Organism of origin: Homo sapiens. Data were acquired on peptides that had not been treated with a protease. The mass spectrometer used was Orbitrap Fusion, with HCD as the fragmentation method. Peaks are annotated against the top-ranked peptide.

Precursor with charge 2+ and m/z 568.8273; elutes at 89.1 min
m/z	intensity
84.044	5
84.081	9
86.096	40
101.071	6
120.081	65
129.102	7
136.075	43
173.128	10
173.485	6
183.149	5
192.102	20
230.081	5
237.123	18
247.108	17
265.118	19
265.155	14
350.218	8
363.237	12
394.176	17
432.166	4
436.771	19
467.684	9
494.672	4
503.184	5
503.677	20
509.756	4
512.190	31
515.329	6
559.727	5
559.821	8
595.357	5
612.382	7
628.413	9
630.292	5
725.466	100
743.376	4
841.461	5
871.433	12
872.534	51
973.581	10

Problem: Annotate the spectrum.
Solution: 725.466 [y6] | 120.081 [imm(F)] | 872.534 [y7] | 136.075 [imm(Y)] | 86.096 [imm(L/I)] | 265.118 [b2] | 436.771 [y7²⁺] | 237.123 [a2] | 394.176 [b3-H2O] | 247.108 [b2-H2O] | 363.237 [y6²⁺] | 973.581 [y8] | 628.413 [y5] | 559.821 [precursor-H2O²⁺] | 515.329 [y4]

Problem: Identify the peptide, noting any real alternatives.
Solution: YTFPLRINL (99%)